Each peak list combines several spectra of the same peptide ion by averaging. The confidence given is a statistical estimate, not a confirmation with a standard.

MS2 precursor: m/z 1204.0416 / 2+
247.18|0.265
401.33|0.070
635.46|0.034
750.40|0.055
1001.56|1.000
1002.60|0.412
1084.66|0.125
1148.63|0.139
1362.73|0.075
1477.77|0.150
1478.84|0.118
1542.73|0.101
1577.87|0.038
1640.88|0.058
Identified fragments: 1001.56 (y9), 1002.60 (y9 13C), 247.18 (b2), 1148.63 (y10), 401.33 (y3), 1640.88 (y14), 750.40 (b7-NH3), 635.46 (b6-NH3)
Top candidate: VFYAGNDVDDYM(+15.99)PSSEEAILR
Probability correct: 0.90
Mods: oxidation on M12
Chemical formula: C105H155N25O38S
Theoretical neutral mass: 2406.0686 Da
Matched intensity: 77%
Bonds covered: 5 of 20

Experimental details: The sample was obtained from Zea mays. Fragmentation technique: HCD. Expect fragment mass errors of up to 0.5 m/z.